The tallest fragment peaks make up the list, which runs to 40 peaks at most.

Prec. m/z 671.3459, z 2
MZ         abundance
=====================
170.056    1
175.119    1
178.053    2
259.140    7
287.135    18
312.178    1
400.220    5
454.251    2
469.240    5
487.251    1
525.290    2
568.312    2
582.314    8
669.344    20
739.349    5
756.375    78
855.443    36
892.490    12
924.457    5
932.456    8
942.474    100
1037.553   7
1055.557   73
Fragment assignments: y1 175.119 | y2 312.178 | y4 454.251 | y5 525.290 | y6 582.314 | y7 669.344 | y8 756.375 | y9 855.443 | y10 942.474 | y11 1055.557 | b3 287.135 | b4 400.220 | b5 487.251 | y8-NH3 739.349 | y10-H2O 924.457 | y11-H2O 1037.553 | b2-H2O 170.056 | b5-H2O 469.240 | b6-H2O 568.312 | a3 259.140
What it could be:
- [Carbamyl]-SGVLSVSSGAAAHR | strong, 90%
Modified residues: carbamylation on the N-terminus
Error: -1.8 ppm
Matched intensity: 95%
Bond coverage: 10 of 13
Protein match: Laminin subunit alpha-4 (LAMA4, Q16363)
Protein positions: 296-309
Taxon: Homo sapiens
Neutral mass: 1340.677 Da

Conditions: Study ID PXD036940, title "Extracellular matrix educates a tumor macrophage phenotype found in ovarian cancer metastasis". This one is from Homo sapiens. Sample conditions: clinical group: ovarian cancer metastasis; extract: ECM enrichment, urea solubilization, trypsin digest. The proteins were cleaved with trypsin. Mass spectrometer used: Q Exactive.